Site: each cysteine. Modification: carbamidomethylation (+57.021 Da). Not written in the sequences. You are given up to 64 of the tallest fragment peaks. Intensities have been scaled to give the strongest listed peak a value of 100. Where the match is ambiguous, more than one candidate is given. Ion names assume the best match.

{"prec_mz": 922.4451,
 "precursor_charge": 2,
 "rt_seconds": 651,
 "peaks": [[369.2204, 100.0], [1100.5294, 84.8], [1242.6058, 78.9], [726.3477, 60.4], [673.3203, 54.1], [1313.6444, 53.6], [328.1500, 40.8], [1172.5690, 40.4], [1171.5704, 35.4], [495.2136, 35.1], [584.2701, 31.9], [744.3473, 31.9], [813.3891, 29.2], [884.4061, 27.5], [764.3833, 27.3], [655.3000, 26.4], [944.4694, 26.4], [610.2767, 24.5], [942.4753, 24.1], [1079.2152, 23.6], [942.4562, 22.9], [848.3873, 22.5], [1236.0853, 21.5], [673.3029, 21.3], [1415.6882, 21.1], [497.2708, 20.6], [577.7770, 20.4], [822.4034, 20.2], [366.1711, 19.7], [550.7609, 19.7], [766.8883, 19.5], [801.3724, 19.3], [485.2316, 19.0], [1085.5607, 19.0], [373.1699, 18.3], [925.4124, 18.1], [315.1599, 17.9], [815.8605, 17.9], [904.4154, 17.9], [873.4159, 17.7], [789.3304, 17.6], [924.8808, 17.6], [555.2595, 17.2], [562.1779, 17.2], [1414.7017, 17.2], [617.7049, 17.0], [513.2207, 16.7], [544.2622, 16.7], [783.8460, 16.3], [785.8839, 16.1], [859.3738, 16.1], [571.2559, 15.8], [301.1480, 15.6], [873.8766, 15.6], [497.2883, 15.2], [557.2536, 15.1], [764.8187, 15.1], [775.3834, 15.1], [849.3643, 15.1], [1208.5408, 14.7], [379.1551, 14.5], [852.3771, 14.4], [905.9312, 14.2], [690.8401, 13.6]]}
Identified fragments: 369.2204 [y3], 1100.5294 [y11], 1242.6058 [y13], 726.3477 [b9-18], 673.3203 [b8], 1313.6444 [y14], 1172.5690 [y12+i], 1171.5704 [y12], 584.2701 [b7-18], 744.3473 [b9], 813.3891 [y18-18^2], 884.4061 [b11-18], 655.3000 [b8-18], 942.4562 [y9], 577.7770 [y12-17^2], 822.4034 [y18^2], 550.7609 [y11^2], 801.3724 [b10], 1414.7017 [y15], 513.2207 [b6-18], 301.1480 [AAGT internal], 497.2883 [y4]
Possible sequences: {"EAAGTTAAAGTGGTTEQPPR": "very strong"}
Modifications: none
Elemental formula: C74H122N24O31
Monoisotopic mass: 1842.8708 Da
Matched intensity: 50%
Bond coverage: 10 of 19
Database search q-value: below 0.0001
Species: Mus musculus
Measured neutral mass: 1842.876 Da

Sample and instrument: This one is from Mus musculus. Enzyme: trypsin. Spectra were acquired on timsTOF Pro 2.